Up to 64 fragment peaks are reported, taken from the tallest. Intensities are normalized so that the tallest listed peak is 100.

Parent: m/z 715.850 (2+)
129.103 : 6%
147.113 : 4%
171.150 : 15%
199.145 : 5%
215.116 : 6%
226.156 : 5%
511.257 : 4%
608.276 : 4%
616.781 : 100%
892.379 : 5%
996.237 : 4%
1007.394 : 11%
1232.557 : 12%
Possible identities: {"VVPKDHEDSNYK": 0.90}
Modified residues: none
Molecular formula: C62H95N17O22
Calculated monoisotopic mass: 1429.6838 Da
Cleavages seen: 5 of 11
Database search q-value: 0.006
Residues whose order the peaks leave open: P3-K4, H6-D8, S9-Y11
Fragment matches: 147.11 (y_1) | 511.26 (y_4) | 892.38 (y_7) | 1007.39 (y_8) | 1232.56 (y_10) | 616.78 (y_10^2+) | 199.15 (b_2) | 129.10 (y_1-H2O) | 608.28 (y_5-H2O) | 171.15 (a_2) | 226.16 (int PK)

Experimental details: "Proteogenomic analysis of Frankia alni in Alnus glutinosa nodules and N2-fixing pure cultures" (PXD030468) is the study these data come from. Sample conditions: organism: Frankia alni; strain: ACN14a. Peptides were generated by digestion with trypsin. Acquired on Q Exactive HF.